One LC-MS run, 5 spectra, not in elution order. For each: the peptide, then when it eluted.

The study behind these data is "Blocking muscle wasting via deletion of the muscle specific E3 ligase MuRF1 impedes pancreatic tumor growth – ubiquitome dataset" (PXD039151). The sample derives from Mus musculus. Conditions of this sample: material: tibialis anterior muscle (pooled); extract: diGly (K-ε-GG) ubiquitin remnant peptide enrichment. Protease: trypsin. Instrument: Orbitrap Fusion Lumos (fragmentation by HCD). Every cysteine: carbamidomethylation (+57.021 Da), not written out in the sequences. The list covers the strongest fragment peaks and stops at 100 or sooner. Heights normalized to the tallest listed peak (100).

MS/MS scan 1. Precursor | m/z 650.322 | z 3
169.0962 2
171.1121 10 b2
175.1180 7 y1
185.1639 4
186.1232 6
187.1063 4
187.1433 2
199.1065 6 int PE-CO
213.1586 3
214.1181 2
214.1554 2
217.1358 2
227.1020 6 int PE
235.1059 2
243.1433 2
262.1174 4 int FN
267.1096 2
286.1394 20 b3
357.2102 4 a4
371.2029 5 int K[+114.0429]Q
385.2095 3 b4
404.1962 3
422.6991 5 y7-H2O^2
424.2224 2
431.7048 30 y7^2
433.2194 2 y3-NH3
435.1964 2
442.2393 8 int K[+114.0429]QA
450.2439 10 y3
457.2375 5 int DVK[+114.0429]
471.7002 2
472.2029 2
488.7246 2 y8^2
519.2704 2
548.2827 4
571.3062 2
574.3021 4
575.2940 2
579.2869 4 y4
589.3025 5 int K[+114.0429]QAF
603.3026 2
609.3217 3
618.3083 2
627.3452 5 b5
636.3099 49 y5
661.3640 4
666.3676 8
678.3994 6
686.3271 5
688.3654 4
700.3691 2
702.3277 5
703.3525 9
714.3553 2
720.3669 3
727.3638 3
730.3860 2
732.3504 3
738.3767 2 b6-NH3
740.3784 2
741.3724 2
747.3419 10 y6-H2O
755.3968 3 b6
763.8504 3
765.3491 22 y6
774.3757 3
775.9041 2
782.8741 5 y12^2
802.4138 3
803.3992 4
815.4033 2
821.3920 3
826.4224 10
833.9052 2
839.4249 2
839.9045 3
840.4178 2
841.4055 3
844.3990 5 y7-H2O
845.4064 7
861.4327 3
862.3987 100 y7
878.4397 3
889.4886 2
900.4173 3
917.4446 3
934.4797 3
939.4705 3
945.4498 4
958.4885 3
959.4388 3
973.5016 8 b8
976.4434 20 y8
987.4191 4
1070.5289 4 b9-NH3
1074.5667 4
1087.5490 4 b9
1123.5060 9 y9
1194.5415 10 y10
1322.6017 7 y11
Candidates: {"GLDVK[+114.0429]QAFNPEGEFQR": 0.99}
Probable co-eluting peptide: RYDLLCLYYHEPVSSDKVSQK (4+, m/z 650.82): b3 435.1964, b4 548.2827, b5 661.3640, b6 821.3920, b7 934.4797, y10 1074.5667
Recorded at 54.2 min

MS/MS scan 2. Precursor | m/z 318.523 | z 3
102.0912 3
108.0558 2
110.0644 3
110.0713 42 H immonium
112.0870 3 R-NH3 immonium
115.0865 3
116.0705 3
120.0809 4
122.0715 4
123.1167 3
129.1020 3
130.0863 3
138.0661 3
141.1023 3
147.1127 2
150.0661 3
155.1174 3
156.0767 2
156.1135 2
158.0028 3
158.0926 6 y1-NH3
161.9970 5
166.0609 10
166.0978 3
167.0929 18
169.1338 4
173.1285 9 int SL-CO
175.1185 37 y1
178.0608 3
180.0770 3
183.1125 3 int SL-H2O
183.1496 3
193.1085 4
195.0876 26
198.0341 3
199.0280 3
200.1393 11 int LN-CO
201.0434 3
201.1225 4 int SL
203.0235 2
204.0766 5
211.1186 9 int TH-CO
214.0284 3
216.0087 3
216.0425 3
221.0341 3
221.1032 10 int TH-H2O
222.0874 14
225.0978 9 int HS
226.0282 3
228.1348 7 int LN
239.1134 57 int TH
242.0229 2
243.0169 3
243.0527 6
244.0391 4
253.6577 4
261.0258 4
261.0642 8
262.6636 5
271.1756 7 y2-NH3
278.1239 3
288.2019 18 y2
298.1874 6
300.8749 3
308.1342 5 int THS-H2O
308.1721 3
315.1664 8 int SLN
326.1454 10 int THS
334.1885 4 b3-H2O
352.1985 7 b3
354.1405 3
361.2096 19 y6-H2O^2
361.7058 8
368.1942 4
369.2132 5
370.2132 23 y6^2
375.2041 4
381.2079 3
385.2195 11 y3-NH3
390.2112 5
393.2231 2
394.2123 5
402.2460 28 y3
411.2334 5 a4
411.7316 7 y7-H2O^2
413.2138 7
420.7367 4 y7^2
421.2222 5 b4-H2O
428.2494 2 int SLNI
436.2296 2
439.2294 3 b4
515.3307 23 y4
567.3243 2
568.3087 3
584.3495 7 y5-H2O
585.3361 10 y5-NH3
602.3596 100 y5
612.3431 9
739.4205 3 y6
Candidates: {"LTHSLNIR": 0.99}
Recorded at 34.3 min

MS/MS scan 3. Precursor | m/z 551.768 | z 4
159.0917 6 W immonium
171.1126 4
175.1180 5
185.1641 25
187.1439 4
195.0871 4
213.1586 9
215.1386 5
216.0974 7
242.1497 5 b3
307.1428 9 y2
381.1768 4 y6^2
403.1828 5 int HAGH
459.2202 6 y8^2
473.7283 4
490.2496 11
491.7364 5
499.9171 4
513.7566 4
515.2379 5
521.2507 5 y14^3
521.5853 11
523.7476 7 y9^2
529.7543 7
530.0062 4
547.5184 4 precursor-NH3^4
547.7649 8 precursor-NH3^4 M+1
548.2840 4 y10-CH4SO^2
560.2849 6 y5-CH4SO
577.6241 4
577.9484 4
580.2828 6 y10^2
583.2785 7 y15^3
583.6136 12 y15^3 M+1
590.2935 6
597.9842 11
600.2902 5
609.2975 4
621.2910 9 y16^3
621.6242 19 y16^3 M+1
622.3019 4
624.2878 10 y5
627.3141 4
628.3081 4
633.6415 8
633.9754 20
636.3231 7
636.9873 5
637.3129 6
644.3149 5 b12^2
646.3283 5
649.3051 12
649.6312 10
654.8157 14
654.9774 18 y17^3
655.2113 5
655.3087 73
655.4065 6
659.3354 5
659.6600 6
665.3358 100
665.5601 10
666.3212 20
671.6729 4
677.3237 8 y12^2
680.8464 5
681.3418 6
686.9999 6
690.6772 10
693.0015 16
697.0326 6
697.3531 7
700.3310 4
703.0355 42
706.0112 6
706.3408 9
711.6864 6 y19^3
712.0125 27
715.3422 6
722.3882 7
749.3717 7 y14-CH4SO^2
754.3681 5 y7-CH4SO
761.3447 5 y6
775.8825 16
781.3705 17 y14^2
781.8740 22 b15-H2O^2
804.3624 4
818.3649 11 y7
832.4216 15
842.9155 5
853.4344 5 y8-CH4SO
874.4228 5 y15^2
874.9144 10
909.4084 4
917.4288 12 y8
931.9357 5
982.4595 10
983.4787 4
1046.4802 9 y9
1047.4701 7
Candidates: {"AGLTNWHAGHIEVGHGM[+15.9949]ICK": 0.99}
Recorded at 43.9 min

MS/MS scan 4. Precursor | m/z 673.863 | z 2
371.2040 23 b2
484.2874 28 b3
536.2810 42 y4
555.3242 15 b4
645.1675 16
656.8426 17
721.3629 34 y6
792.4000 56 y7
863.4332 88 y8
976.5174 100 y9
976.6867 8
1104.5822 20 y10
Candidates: {"K[+114.0429]QLAAGQPYTR": 0.99}
Recorded at 28.1 min

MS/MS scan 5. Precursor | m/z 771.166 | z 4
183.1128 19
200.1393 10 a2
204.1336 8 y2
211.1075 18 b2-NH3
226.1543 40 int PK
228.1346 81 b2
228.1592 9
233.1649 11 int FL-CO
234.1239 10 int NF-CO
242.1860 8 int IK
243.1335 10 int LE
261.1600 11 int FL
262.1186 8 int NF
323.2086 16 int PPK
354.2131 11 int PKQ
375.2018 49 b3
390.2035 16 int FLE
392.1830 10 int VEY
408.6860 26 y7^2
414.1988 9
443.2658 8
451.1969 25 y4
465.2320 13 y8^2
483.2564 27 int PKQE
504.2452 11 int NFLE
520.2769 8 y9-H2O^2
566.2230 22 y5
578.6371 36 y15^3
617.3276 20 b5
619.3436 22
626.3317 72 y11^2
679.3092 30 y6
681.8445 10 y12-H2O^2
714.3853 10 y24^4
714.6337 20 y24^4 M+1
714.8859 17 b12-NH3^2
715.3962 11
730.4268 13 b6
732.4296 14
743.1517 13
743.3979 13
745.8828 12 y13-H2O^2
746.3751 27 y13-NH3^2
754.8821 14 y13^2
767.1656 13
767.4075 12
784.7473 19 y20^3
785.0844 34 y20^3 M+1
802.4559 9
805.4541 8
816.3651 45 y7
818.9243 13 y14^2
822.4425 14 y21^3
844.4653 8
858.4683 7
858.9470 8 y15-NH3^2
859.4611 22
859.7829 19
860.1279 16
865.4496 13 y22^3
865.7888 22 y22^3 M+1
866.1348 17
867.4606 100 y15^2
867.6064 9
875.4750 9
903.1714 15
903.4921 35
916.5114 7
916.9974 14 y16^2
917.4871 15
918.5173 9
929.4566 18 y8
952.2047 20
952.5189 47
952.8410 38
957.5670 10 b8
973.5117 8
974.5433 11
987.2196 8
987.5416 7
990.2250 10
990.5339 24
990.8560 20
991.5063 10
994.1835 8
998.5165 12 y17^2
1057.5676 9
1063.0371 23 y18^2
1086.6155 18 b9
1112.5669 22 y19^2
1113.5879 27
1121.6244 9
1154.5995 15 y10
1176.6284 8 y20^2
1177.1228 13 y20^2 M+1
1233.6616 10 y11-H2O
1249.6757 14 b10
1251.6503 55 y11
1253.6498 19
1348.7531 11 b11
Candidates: {"LNFLEIKVEYVPKQEPPKIHLDCSGK": 0.99}
Recorded at 60.7 min